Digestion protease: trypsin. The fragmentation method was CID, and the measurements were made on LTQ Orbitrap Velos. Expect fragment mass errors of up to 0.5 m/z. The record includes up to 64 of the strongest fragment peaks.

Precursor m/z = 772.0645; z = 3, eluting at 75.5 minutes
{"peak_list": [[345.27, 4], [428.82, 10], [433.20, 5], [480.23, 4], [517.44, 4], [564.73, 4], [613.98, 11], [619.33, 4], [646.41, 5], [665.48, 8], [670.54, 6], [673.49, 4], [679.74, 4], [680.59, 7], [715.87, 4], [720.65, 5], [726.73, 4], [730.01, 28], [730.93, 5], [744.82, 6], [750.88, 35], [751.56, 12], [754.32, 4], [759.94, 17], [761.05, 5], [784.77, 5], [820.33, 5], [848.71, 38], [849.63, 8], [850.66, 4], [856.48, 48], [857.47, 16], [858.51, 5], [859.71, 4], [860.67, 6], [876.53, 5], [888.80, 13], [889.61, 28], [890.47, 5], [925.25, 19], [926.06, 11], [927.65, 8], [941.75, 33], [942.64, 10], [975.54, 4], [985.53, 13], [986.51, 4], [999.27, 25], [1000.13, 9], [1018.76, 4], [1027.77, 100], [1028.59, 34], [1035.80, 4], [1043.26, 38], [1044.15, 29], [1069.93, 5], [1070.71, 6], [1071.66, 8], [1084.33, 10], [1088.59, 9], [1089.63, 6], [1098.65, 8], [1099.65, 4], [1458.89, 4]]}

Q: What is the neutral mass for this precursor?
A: 2313.172 Da [(m/z − 1.00728) × 3].

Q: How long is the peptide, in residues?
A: The peptide is 21 residues long.

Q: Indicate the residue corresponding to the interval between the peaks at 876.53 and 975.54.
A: The gap equals 99.01 and corresponds to valine (V), which has a residue mass of 99.07.

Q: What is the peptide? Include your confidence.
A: M[+15.9949]LGDWGAEVIKIEPIEGDGIR, high, 99%

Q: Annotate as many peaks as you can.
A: 345.27 is y3, 428.82 is y8^2, 433.20 is b4, 517.44 is y5, 613.98 is y11^2, 619.33 is b5, 646.41 is y6, 665.48 is b12^2, 670.54 is y12^2, 730.01 is b13^2, 784.77 is y14^2, 820.33 is y15^2, 848.71 is y16^2, 856.48 is y8, 857.47 is y8 13C, 876.53 is b8, 941.75 is y17^2, 975.54 is b9, 985.53 is y9, 986.51 is y9 13C, 999.27 is y18^2, 1027.77 is y19^2, 1084.33 is y20^2, 1088.59 is b10, 1089.63 is b10 13C, 1098.65 is y10, 1099.65 is y10 13C, 1458.89 is b13

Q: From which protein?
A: (R)-2-hydroxy-4-methylpentanoate CoA-transferase (hadA, Q5U921), residues 23 to 43.